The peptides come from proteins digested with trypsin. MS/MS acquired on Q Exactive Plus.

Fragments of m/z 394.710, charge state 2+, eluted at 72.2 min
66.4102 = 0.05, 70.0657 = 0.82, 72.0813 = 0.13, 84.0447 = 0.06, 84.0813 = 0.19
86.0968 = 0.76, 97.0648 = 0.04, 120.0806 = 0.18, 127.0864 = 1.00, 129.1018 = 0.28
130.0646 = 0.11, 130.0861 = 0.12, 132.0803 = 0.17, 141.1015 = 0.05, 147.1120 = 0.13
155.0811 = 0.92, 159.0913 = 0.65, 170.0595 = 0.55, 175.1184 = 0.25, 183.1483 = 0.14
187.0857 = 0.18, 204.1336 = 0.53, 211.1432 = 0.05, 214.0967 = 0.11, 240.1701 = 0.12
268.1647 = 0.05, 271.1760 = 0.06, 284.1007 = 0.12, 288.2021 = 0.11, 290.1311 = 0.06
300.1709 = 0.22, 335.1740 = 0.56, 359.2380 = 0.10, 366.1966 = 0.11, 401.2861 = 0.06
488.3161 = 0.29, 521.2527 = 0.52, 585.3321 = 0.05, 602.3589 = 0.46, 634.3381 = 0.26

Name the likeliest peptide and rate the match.
GPIWMGK
Posterior probability: 99%

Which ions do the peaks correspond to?
70.0657 P immonium
84.0813 K-NH3 immonium
86.0968 L/I immonium
127.0864 a2+
129.1018 y1-H2O+
130.0861 y1-NH3+
147.1120 y1+
155.0811 b2+
159.0913 W immonium
183.1483 int(PI-CO)
204.1336 y2+
211.1432 int(PI)
240.1701 a3+
268.1647 b3+
300.1709 int(IW)
335.1740 y3+
366.1966 y6++
521.2527 y4+
634.3381 y5+

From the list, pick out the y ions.
y1, y2, y3, y4, y5 and y6.